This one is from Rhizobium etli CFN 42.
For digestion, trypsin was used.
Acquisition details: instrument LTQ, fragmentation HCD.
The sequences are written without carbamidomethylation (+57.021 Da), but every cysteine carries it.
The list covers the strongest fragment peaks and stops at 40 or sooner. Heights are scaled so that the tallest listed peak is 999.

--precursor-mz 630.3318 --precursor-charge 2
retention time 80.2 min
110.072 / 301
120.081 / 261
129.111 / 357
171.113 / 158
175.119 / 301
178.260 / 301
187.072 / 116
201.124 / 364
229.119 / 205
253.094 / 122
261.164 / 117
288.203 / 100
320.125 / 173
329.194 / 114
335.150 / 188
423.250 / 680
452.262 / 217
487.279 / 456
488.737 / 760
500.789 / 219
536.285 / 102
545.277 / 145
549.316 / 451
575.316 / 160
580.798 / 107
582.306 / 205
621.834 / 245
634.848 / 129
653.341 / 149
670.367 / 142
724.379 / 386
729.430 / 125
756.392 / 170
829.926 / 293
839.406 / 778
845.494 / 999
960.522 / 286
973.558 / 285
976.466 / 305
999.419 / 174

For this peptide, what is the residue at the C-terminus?
Arginine, written R.

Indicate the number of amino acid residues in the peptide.
11 residues.

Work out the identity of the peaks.
immonium H (110.072); immonium F (120.081); b2 (171.113); y1 (175.119); y8^2+ (488.737); b5 (536.285); y9^2+ (545.277); y10^2+ (580.798); y4 (582.306); y5 (653.341); y6 (724.379); y7 (839.406); y8 (976.466)

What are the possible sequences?
VALHDAAPFYR
How sure: 99%

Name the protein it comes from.
Probable transcriptional regulator protein (RHE_CH02582, Q2K731), residues 119 to 129.

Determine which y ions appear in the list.
y1, y4, y5, y6, y7, y8, y9 and y10.

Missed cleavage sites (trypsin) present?
None present.

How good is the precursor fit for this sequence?
The error is +2.5 ppm relative to the theoretical m/z of 630.3302.